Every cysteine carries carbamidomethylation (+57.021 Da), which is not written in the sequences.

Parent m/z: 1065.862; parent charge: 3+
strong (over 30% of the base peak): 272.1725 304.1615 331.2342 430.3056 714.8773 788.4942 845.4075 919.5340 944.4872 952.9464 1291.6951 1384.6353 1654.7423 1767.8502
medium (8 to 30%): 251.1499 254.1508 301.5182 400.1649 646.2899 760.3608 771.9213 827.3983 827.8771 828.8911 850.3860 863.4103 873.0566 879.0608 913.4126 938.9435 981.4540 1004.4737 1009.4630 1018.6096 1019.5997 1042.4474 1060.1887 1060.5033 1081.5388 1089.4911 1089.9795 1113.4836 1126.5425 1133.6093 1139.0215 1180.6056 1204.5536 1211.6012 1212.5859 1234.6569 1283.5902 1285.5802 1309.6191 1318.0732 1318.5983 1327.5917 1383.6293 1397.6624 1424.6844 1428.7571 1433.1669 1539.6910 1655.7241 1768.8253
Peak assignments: y3 331.2342; y4 430.3056; y8 788.4942; y9 919.5340; y10 1018.6096; y11 1133.6093; y12 1234.6569; y13 1291.6951; y14 1428.7571; y14(2+) 714.8773; y21(2+) 1126.5425; y23(2+) 1211.6012; b7 646.2899; b9 845.4075; b10 944.4872; b11 1081.5388; b12 1180.6056; b14 1424.6844; b15 1539.6910; b16 1654.7423; b16(2+) 827.8771; b17 1767.8502; b18(2+) 952.9464; b19(2+) 981.4540; b21(2+) 1089.4911; b22(2+) 1139.0215; b23(2+) 1204.5536; b25(2+) 1283.5902; b27(2+) 1383.6293; b28(2+) 1433.1669; b3-18 254.1508; b9-18 827.3983; b26-18(2+) 1318.0732; b26-17(2+) 1318.5983; precursor-17(3+) 1060.1887; internal-LH 251.1499
Sequence: ALSMGADKAVHVEDDDLHGTDVMGTSLVLAK
ID confidence: 99%
Molecular formula: C135H223N37O48S2; Explained intensity: 63%; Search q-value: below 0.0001; Protein match: Electron transfer flavoprotein subunit beta (OGH68_04230, A0ABY6I383); Position in protein: 76-106; Taxon: Streptomyces peucetius; Observed mass: 3194.564 Da; Order not shown by the fragments: A1-D7, E13-D14, G24-T25, S26-L27, L29-K31
Probably co-isolated: WISSNHYDCSYEMHTGLAEMYVTDER [z=3] - y2 304.1615; y7 913.4126; y8 1042.4474; y9 1113.4836; y12 1384.6353

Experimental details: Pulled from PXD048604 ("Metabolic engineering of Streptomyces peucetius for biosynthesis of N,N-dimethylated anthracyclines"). The sample originates from Streptomyces peucetius subsp. caesius. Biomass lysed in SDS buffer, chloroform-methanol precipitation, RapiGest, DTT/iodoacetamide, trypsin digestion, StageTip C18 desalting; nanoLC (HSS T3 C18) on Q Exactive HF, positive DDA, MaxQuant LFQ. Protease used: trypsin. Recorded with HCD fragmentation (instrument: Q Exactive HF).